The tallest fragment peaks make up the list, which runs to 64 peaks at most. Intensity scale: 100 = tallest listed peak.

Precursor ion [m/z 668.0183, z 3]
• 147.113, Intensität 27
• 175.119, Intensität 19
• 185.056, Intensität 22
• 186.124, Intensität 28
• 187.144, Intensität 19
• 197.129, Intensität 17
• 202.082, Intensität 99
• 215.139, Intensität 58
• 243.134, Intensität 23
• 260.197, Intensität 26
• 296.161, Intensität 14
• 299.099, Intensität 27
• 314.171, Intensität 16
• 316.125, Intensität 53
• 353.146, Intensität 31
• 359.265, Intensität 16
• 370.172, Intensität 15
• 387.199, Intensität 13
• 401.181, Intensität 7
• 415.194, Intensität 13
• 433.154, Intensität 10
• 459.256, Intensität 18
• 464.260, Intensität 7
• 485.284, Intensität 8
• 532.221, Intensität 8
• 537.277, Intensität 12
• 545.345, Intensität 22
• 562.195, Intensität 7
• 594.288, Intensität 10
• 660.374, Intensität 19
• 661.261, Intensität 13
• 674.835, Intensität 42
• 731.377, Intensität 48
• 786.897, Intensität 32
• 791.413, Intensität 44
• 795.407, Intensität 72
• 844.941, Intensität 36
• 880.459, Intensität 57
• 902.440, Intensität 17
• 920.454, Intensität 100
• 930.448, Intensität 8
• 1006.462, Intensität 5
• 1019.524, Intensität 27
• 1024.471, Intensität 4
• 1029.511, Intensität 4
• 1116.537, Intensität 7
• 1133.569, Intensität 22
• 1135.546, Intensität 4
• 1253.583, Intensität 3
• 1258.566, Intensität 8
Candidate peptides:
- ELAVQIYEEARKFSYR	0.90
Chemical formula: C91H140N24O27; Calculated monoisotopic mass: 2001.0320 Da; Precursor error: +0.5 ppm; Backbone bonds with an ion: 7 of 15; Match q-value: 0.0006; Neutral mass: 2001.033 Da; Order not shown by the fragments: E1-L2, Y7-E9, A10-Y15
Identified fragments:
m/z 175.119: y1
m/z 464.260: y7^2
m/z 674.835: y10^2
m/z 731.377: y11^2
m/z 795.407: y12^2
m/z 844.941: y13^2
m/z 880.459: y14^2
m/z 243.134: b2
m/z 314.171: b3
m/z 786.897: y12-NH3^2
m/z 296.161: b3-H2O
m/z 215.139: a2
m/z 485.284: internal EARK
Probable second peptide in the scan: SNNVEMDWVLK (2+, m/z 667.82): y1 147.113, b2 202.082, y2 260.197, b3 316.125, y3 359.265, b4 415.194, y4 545.345, y5 660.374, y6 791.413, y7 920.454, y8 1019.524, y9 1133.569

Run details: The biological material was derived from Mus musculus. Digestion protease: trypsin. Instrument and fragmentation method: Q Exactive HF-X, HCD.